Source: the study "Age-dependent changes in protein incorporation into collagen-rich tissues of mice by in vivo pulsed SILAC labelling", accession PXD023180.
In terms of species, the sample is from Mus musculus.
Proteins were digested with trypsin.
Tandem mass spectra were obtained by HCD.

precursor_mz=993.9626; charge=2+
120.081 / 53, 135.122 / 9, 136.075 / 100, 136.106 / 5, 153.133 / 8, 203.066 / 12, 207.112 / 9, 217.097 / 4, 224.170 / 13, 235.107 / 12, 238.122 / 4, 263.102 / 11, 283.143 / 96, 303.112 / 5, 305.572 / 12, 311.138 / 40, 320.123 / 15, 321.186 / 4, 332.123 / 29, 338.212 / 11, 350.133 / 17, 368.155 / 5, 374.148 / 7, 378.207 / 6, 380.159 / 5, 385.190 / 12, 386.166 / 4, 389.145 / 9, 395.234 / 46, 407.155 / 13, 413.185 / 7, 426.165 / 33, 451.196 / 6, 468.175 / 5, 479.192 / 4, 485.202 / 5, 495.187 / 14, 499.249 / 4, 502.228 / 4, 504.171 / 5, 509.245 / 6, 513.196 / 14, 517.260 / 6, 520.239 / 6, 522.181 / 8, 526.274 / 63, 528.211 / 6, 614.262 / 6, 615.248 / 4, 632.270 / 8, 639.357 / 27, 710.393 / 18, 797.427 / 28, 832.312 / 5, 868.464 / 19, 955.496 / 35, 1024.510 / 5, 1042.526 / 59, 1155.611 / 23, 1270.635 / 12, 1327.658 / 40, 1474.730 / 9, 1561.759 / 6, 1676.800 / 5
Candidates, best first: {"YFDSFGDLSSASAIMGNAK(+6)": "firm"}
Modifications: a heavy SILAC label on K19 | Calculated mass: 1985.9136 Da | Explained intensity: 88% | Backbone bonds with an ion: 17 of 18 | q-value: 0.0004 | Observed mass: 1985.911 Da
Peak annotations:
y1 153.133
y2 224.170
y3 338.212
y4 395.234
y5 526.274
y6 639.357
y7 710.393
y8 797.427
y9 868.464
y10 955.496
y11 1042.526
y12 1155.611
y13 1270.635
y14 1327.658
y15 1474.730
y16 1561.759
y17 1676.800
b2 311.138
b3 426.165
b4 513.196
b7 832.312
y1-H2O 135.122
y1-NH3 136.106
y3-NH3 321.186
y4-NH3 378.207
y5-NH3 509.245
y11-H2O 1024.510
b4-H2O 495.187
a2 283.143
a4 485.202
int(DS) 203.066
int(SF-CO) 207.112
int(SF-H2O) 217.097
int(SF) 235.107
int(FD) 263.102
int(MGN) 303.112
int(FGD) 320.123
int(FDS-H2O) 332.123
int(FDS) 350.133
int(MGNA) 374.148
int(DSFG) 407.155
immonium F 120.081
immonium Y 136.075